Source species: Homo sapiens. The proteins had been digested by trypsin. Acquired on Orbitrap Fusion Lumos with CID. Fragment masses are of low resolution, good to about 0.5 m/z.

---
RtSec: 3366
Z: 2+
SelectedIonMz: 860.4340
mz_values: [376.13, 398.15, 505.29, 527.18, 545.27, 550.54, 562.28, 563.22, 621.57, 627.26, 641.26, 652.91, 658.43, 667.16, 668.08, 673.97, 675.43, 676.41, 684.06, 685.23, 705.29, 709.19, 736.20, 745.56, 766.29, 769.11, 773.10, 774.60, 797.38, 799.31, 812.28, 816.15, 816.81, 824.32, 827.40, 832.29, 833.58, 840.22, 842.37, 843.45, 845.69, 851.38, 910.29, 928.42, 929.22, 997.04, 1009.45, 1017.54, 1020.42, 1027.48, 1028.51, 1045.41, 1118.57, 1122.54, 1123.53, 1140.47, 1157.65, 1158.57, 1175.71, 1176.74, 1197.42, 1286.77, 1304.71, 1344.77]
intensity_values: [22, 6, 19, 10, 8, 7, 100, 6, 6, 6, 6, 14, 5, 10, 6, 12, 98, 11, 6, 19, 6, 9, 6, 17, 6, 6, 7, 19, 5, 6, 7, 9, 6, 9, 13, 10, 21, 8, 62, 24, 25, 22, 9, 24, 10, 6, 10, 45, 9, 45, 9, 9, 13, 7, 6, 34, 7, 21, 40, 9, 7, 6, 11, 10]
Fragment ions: 376.13 (y1 +K[TMT6plex]), 505.29 (y2 +E), 562.28 (y3 +G), 675.43 (y4 +L), 774.60 (y5 +V), 845.69 (y6 +A), 1017.54 (y8 +GD), 1118.57 (y9 +T), 1175.71 (y10 +G), 1304.71 (y11 +E), 652.91 (y11²⁺), 745.56 (y14²⁺ +GGA), 545.27 (b6), 1045.41 (b12), 1158.57 (b13 +L), 1344.77 (b15 +GE), 658.43 (y4-NH3), 1157.65 (y10-H2O), 1286.77 (y11-H2O), 398.15 (b5-H2O), 527.18 (b6-H2O), 685.23 (b8-H2O), 928.42 (b11-H2O), 1027.48 (b12-H2O), 1140.47 (b13-H2O), 1197.42 (b14-H2O), 851.38 (precursor-H2O²⁺), 563.22 (y3 13C), 676.41 (y4 13C), 929.22 (b11-H2O 13C), 1028.51 (b12-H2O 13C), 1176.74 (y10 13C)
Possible identities:
* ETGGAEGTGDAVLGEK[TMT6plex] (0.99)
Chemical formula: C68[13C]4H119N18[15N]O29
Calculated monoisotopic mass: 1718.8526 Da
Error: +0.5 ppm
Protein: A-kinase anchor protein 1, mitochondrial (AKAP1, Q92667)